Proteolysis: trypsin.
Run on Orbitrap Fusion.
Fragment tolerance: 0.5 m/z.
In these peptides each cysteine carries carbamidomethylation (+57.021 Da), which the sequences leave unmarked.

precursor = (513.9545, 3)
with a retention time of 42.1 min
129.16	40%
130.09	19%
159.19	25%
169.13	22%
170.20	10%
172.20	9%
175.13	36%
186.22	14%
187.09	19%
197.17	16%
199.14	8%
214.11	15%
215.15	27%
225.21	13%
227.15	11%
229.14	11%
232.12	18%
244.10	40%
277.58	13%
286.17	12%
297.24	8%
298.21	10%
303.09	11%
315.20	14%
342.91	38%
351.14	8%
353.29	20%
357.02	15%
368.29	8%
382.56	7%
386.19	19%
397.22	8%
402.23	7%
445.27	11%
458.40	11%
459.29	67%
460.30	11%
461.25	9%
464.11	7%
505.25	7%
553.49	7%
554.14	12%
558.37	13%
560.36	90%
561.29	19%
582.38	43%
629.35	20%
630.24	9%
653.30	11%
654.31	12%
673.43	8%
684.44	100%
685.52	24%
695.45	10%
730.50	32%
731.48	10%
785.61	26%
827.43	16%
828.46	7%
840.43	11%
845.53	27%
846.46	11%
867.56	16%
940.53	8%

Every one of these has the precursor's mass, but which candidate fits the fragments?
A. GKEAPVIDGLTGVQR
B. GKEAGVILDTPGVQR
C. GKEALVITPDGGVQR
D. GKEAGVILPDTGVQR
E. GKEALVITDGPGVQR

GKEAPVIDGLTGVQR, listed as A. The matched b and y ions number 14 for A, 7 for B, 7 for C, 8 for D and 8 for E.

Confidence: near certain
Fragment ions: 560.36 y5; 459.29 y4; 582.38 b6; 175.13 y1; 730.50 y7; 845.53 y8; 169.13 b2-NH3; 386.19 b4; 561.29 y5 isotope; 867.56 b9; 186.22 b2; 315.20 b3; 286.17 y2-NH3; 460.30 y4 isotope; 303.09 y2; 846.46 y8 isotope; 731.48 y7 isotope; 695.45 b7; 298.21 b3-NH3; 673.43 y6; 368.29 b4-H2O; 297.24 b3-H2O; 402.23 y3